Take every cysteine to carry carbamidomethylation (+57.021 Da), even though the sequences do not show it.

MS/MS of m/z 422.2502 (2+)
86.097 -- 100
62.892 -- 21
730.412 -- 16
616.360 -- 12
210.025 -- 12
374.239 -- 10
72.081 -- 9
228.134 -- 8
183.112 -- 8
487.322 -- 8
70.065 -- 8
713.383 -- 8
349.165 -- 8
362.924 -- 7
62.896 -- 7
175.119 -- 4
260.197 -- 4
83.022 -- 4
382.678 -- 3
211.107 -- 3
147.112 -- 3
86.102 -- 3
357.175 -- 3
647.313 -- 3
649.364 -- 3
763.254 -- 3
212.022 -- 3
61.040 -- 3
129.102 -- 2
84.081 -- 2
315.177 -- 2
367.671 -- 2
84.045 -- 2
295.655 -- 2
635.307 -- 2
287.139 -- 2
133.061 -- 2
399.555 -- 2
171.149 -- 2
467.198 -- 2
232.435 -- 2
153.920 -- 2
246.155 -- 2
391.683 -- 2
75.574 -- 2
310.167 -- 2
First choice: LNEINLK
Conf.: 99%
Other contenders: none in contention
Modifications: none | Elemental formula: C37H66N10O12 | Calculated mass: 842.4862 Da | Error: -0.4 ppm | Bonds covered: 6 of 6 | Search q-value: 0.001 | Protein match: Exopolysaccharide export protein (epsB, P72877) | Location: 292-298 | Taxon: Synechocystis sp.
Ions assigned:
86.097: imm L/I
730.412: y6
616.360: y5
374.239: y3
228.134: b2
487.322: y4
713.383: y6-17
260.197: y2
211.107: b2-17
147.112: y1
357.175: b3
129.102: y1-18
84.081: imm K-17
84.045: imm E-18

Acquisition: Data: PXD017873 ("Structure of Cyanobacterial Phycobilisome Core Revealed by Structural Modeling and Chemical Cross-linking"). The biological source of the sample is Synechocystis sp. PCC 6803 substr. GT-S. The sample: treatment: BS3 chemical cross-linking. Peptides were generated by digestion with trypsin. Run on Q Exactive HF.